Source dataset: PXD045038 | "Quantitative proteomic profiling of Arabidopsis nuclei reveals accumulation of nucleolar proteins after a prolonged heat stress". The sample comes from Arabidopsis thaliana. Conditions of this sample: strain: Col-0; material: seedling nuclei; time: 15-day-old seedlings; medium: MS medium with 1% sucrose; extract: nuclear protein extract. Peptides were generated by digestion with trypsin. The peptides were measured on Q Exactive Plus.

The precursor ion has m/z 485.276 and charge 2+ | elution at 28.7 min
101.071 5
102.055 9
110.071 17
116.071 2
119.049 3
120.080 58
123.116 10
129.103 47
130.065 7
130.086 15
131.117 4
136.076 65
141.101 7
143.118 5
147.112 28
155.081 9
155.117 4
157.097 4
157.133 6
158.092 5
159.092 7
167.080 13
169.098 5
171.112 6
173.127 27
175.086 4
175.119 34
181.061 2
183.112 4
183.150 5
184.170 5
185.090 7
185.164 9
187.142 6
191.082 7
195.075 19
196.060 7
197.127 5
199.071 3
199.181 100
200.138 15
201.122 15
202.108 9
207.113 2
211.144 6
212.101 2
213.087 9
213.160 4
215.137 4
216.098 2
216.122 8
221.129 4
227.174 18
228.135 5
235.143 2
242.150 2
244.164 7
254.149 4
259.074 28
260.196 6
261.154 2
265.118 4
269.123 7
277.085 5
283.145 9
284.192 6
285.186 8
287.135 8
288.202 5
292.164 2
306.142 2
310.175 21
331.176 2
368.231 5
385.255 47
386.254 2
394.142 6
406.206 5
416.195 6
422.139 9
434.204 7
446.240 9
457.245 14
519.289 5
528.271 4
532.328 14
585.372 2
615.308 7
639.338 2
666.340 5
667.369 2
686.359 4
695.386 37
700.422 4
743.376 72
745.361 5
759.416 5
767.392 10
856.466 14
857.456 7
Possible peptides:
  IIGASAFYK	0.99
Modifications: none
Formula: C47H72N10O12
Monoisotopic mass: 968.5331 Da
Explained intensity: 43%
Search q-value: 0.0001
Measured neutral mass: 968.537 Da
Assignments:
120.080  imm F
129.103  y1-H2O
130.086  y1-NH3
136.076  imm Y
147.112  y1
199.181  a2
216.098  internal GAS
227.174  b2
242.150  internal IGA
284.192  b3
287.135  internal GASA
292.164  y2-H2O
306.142  internal SAF
310.175  y2
457.245  y3
528.271  y4
615.308  y5
686.359  y6
743.376  y7
856.466  y8